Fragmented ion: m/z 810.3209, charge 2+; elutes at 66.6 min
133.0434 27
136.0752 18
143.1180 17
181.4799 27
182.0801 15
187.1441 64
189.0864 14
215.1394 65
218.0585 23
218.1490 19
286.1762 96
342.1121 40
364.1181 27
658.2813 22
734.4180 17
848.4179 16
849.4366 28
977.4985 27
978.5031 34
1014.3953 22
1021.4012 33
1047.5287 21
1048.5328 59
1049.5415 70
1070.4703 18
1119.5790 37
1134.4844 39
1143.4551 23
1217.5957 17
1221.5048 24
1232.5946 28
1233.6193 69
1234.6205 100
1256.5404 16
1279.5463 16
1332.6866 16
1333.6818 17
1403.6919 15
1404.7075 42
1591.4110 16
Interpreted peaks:
imm(C(cam)): 133.0434
imm(Y): 136.0752
y1: 182.0801
a2: 189.0864
y2: 342.1121
b3: 364.1181
y8: 1014.3953
b8: 1021.4012
b9: 1134.4844
y9: 1143.4551
b10: 1221.5048
y10: 1256.5404
Plausible peptides: {"SEM(ox)IEYHDISGC(cam)Y": 0.99}
Modified residues: oxidation on M3 and carbamidomethylation on C12
Theoretical neutral mass: 1618.6280 Da
Precursor mass error: -0.4 ppm
Bond coverage: 8 of 12
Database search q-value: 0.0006
Source protein: Bifunctional glutamate/proline--tRNA ligase (EPRS1, P07814)
Location: 1035-1047
Neutral mass: 1618.627 Da
Order not fixed by the main ion series: S1-M3, Y6-D8

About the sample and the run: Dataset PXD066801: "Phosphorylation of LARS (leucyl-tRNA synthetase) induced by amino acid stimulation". Sample source (organism): Homo sapiens. The sample: strain: HEK293T; material: cells; genotype: overexpression of FLAG-tagged LARS; extract: anti-FLAG affinity purification, in-gel digest of LARS band. Digestion was done with trypsin. Acquisition was done on Orbitrap Eclipse.